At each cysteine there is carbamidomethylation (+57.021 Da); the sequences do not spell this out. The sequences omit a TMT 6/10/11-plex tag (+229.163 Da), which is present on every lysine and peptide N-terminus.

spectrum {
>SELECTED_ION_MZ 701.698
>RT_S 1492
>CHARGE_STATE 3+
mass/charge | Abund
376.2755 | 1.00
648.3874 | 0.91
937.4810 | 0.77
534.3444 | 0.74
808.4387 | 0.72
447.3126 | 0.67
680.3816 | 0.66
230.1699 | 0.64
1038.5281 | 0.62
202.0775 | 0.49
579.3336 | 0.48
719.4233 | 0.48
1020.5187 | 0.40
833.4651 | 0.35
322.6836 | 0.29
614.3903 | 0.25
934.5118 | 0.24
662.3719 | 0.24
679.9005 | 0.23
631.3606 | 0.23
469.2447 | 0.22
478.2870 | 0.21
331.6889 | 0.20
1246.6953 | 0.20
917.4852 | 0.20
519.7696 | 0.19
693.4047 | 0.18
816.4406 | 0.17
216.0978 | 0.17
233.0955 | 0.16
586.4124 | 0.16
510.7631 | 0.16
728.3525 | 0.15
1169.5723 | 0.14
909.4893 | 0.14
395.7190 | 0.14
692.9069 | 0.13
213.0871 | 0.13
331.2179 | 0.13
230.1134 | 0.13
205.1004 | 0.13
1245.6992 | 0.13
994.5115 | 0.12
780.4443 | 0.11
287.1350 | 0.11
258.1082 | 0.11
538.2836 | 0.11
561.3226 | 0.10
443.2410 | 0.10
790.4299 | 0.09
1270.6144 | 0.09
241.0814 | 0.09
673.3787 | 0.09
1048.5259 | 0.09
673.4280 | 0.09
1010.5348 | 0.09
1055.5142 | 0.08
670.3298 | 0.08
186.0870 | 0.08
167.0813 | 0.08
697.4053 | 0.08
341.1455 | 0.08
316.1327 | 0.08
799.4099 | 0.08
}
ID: TFTTQETMTNANSAK
P(correct): 0.99
Mods: only the fixed ones
Molecular formula: C83[13C]8H149N21[15N]2O31S
Explained intensity: 72%
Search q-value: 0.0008
Precursor neutral mass: 2102.072 Da
Residues whose order the peaks leave open: none
Ions assigned: y(1) (376.28), y(2) (447.31), y(3) (534.34), y(4) (648.39), y(5) (719.42), y(6) (833.47), y(7) (934.51), b(1) (331.22), b(2) (478.29), b(3) (579.33), b(4) (680.38), b(5) (808.44), b(6) (937.48), b(7) (1038.53), b(8) (1169.57), b(9) (1270.61), y(4)-NH3 (631.36), y(6)-NH3 (816.44), y(7)-NH3 (917.49), y(8)-NH3 (1048.53), b(3)-H2O (561.32), b(4)-H2O (662.37), b(5)-H2O (790.43), b(7)-H2O (1020.52), a(5) (780.44), a(6) (909.49), a(7) (1010.53), int NA (186.09), int TM-CO (205.10), int TN (216.10), int TQ (230.11), int TM (233.10), int QE (258.11), int TNA (287.14), tag ion (230.17)

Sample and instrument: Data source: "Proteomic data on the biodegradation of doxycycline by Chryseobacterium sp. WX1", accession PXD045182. The sample material stems from Chryseobacterium sp. P567. Conditions of this sample: strain: WX1; material: cells; time: 24 h; medium: doxycycline degradation medium. The sample was digested using trypsin. Instrument and fragmentation method: Orbitrap Exploris 480, HCD.